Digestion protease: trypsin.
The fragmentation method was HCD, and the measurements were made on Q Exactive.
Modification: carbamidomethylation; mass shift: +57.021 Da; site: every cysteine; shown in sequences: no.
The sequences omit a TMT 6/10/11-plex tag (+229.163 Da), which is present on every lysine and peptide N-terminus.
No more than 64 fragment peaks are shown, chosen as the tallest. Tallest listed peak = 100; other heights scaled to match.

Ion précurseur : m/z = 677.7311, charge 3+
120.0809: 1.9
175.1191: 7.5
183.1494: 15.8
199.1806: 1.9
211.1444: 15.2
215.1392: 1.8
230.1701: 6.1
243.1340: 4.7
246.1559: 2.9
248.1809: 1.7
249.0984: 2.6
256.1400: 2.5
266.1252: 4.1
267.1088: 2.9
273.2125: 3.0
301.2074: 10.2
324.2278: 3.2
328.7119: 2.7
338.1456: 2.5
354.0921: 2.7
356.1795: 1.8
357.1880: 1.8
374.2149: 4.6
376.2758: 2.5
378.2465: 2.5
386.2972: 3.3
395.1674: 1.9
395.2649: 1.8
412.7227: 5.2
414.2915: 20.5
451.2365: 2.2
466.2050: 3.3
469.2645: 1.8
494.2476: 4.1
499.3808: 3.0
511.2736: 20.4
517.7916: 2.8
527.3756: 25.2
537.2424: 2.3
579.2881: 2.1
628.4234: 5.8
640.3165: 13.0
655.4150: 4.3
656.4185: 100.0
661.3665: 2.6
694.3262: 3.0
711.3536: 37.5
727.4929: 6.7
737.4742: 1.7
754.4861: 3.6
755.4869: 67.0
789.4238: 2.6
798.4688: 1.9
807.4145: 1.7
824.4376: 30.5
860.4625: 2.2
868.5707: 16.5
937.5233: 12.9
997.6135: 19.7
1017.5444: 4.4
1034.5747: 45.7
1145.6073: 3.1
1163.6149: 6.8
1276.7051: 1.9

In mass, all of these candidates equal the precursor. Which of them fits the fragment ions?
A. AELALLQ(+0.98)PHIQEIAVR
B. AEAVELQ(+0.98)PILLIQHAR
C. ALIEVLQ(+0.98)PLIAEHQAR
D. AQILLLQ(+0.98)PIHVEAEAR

C (ALIEVLQ(+0.98)PLIAEHQAR). Count the b and y ions that match: 2 for A, 5 for B, 23 for C and 4 for D.

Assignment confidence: 99%
Matched peaks: [(656.4185, "b4"), (755.4869, "b5"), (1034.5747, "y9"), (711.3536, "y6"), (824.4376, "y7"), (527.3756, "b3"), (414.2915, "b2"), (511.2736, "y4"), (997.6135, "b7"), (868.5707, "b6"), (183.1494, "int(PL-28)"), (211.1444, "int(PL)"), (640.3165, "y5"), (937.5233, "y8"), (301.2074, "b1"), (175.1191, "y1"), (1163.6149, "y10"), (727.4929, "a5"), (230.1701, "tag ion"), (628.4234, "a4"), (412.7227, "y7^2+"), (243.1340, "int(IE)"), (374.2149, "y3"), (1017.5444, "y9-17"), (266.1252, "int(HQ)"), (494.2476, "y4-17"), (466.2050, "int(AEHQ)"), (386.2972, "a2"), (324.2278, "int(PLI)"), (1145.6073, "y10-18"), (694.3262, "y6-17"), (499.3808, "a3"), (273.2125, "a1"), (246.1559, "y2"), (267.1088, "int(EH)"), (517.7916, "y9^2+"), (249.0984, "int(EH-18)"), (661.3665, "int(PLIAEH)"), (338.1456, "int(AEH)"), (256.1400, "y4^2+"), (395.1674, "int(EHQ)"), (1276.7051, "y11"), (356.1795, "y6^2+"), (357.1880, "y3-17"), (469.2645, "y8^2+"), (215.1392, "int(IE-28)"), (395.2649, "int(PLIA)"), (807.4145, "y7-17"), (737.4742, "b5-18")]